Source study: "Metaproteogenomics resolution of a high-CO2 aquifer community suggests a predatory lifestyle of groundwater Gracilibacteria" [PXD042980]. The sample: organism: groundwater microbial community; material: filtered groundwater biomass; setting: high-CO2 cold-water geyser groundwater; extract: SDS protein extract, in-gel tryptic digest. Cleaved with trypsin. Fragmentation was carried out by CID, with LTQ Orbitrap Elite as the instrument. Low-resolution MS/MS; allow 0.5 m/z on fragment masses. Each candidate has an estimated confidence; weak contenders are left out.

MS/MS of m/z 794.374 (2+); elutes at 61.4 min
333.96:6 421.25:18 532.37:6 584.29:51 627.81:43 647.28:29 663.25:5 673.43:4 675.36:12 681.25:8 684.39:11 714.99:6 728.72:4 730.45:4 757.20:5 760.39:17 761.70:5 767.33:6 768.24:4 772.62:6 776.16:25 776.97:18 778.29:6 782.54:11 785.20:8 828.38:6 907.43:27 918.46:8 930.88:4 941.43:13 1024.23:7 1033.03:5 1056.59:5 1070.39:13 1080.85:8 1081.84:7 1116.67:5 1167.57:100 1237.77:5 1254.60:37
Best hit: GYLSPYFIN(deam)NQDR
Estimated probability: 0.95
Other possibilities: none found
Explained intensity: 71%
Cleavages seen: 8 of 12
Measured neutral mass: 1586.733 Da
Order not shown by the fragments: G1-Y2, N10-R13
Labelled peaks: 421.25 (b4); 532.37 (y4); 584.29 (y9++); 627.81 (y10++); 647.28 (y5); 663.25 (b6-H2O); 675.36 (y11-H2O++); 681.25 (b6); 684.39 (y11++); 760.39 (y6); 828.38 (b7); 907.43 (y7); 941.43 (b8); 1056.59 (b9); 1070.39 (y8); 1167.57 (y9); 1254.60 (y10)